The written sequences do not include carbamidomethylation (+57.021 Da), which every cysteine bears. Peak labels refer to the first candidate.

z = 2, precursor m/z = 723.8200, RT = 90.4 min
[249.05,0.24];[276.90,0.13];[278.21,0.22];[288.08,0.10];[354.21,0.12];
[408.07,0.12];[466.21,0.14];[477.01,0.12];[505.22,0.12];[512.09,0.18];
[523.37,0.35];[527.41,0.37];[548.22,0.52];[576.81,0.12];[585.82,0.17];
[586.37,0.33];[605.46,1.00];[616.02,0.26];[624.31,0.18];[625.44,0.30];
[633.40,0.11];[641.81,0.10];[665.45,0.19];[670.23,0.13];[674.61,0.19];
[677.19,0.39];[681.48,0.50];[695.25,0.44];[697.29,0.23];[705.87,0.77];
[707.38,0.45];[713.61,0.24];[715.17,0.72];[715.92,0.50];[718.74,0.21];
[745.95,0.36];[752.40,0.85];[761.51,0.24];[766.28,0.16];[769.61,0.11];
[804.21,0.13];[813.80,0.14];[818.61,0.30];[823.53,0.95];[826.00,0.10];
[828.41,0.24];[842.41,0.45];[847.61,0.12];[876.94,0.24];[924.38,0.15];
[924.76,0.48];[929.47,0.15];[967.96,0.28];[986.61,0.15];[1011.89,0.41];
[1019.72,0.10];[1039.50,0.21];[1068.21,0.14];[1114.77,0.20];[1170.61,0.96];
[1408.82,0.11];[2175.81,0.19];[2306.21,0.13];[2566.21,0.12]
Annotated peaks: 548.22 [y(5)], 605.46 [y(6)], 752.40 [y(7)], 823.53 [y(8)], 924.76 [y(9)], 1039.50 [y(10)], 1170.61 [y(11)], 585.82 [y(11) 2+], 408.07 [b(3)], 523.37 [b(4)], 624.31 [b(5)], 695.25 [b(6)], 842.41 [b(7)], 986.61 [b(9)], 1114.77 [b(10)], 576.81 [y(11)-H2O 2+], 505.22 [b(4)-H2O], 249.05 [a(2)], 715.17 [precursor-H2O 2+]
Match: FEMDTAFGSQADK (prob. 99%)
Theoretical neutral mass: 1445.6133 Da
Share of listed intensity explained: 45%
Bond coverage: 9 of 12
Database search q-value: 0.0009
Protein match: Alginate export domain-containing protein (dnl_54760, A0A975GJJ1)
Order not shown by the fragments: F1-E2, A11-K13

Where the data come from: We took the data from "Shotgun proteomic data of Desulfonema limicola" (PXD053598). The sample was obtained from Desulfonema limicola str. Jadebusen. Cell pellets lysed in urea/thiourea buffer, reduced, alkylated, trypsin in-solution digest; 1 µg peptides on nanoRSLC trap plus 25 cm C18 column, 240-min gradient, captive spray ESI positive, amaZon speed ETD ion trap, top-20 MS/MS. The protease here was trypsin. The mass spectrometer used for acquisition was Bruker Daltonics amaZon series. Fragment masses are of low resolution, good to about 0.5 m/z.